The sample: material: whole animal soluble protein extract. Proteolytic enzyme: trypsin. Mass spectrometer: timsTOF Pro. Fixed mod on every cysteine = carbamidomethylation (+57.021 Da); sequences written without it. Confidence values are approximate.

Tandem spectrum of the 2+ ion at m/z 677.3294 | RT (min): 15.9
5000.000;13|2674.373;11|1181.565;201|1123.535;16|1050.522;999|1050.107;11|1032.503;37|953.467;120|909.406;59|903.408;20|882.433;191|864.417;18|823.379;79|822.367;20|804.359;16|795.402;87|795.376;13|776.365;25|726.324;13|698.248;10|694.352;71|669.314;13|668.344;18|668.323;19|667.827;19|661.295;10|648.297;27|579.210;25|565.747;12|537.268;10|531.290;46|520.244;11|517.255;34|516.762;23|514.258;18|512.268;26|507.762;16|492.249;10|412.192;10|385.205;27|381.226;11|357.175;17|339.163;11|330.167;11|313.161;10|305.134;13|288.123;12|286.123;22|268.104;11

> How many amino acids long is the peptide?
It has 12 residues.

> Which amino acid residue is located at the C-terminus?
K, lysine.

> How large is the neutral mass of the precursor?
1352.644 Da. Working: subtract the proton mass 1.00728 from the m/z, then multiply by 2.

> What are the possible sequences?
1. ATMPASTYQQQK: confident, 99%

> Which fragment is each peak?
b3-H2O: 286.12
internal PAST: 357.18
y4-NH3: 514.26
y9-H2O++: 516.76
y9-NH3++: 517.26
internal PASTY: 520.24
y4: 531.29
internal PASTYQ: 648.30
prec-H2O++: 668.32
y5: 694.35
y6: 795.40
y7-H2O: 864.42
y7: 882.43
y8: 953.47
y9-H2O: 1032.50
y9: 1050.52
y10: 1181.57

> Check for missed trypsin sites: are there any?
Missed cleavages: none.

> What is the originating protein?
RNA-binding protein Luc7-like 2 (EDS130_LOCUS6869, A0A813VEF1, Adineta ricciae), residues 201 to 212; the same sequence is also encoded elsewhere (other genes: 11).